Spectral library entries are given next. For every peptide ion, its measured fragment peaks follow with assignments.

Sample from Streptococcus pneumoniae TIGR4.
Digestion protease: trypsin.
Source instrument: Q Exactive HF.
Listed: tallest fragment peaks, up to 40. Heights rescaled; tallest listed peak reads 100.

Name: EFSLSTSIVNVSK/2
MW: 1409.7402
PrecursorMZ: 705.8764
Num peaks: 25
120.081 55 imm F
129.103 18 y1-18
130.088 13 y1-17
173.127 31 int. SL-28
185.164 33 int. IV-28
186.088 17
201.122 16 int. SL
213.161 28 int. IV
214.119 13 int. VN
231.112 47
232.616 12
234.146 23 y2
249.124 100 a2
259.109 34 b2-18
277.120 18 b2
328.134 11
346.142 31 b3-18
364.152 24 b3
447.259 37 y4
546.323 28 y5
659.415 14 y6
746.429 28
819.407 17
934.524 38 y9
1070.699 14
Match probability: 0.99